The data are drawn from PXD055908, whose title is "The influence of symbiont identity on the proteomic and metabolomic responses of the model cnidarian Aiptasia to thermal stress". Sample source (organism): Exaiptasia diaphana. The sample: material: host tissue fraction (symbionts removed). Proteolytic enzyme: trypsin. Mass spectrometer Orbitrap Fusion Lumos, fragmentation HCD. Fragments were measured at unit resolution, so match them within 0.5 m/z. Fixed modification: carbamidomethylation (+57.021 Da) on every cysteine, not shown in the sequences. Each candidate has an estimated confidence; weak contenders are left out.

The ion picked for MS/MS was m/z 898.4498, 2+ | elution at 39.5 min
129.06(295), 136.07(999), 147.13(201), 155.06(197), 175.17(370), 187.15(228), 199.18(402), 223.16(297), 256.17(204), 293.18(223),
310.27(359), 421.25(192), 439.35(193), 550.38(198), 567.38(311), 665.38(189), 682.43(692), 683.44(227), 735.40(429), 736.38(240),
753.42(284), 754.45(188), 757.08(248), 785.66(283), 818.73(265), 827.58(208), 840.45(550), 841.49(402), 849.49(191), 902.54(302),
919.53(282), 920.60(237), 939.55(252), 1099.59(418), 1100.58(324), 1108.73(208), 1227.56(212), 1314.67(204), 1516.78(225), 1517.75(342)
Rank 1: LLGPTSQCVSSVQEYK 0.99
Modifications: only the fixed ones
Chemical formula: C77H126N20O27S
Explained intensity: 54%
Backbone bonds with an ion: 12 of 15
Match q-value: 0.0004
From protein: Adenylyl cyclase-associated protein (A0A913XY35)
Location: 73-88
Protein's organism: Exaiptasia diaphana
What each peak is:
* 136.07 = imm Y
* 147.13 = y1
* 199.18 = a2
* 256.17 = a3
* 293.18 = y2-NH3
* 310.27 = y2
* 421.25 = y3-H2O
* 439.35 = y3
* 550.38 = y9(2+) or y4-NH3
* 567.38 = y4
* 735.40 = y6-H2O
* 753.42 = y6
* 757.08 = y13(2+)
* 785.66 = y14(2+)
* 840.45 = y7
* 939.55 = y8
* 1099.59 = y9
* 1100.58 = y9 M+1
* 1227.56 = y10
* 1314.67 = y11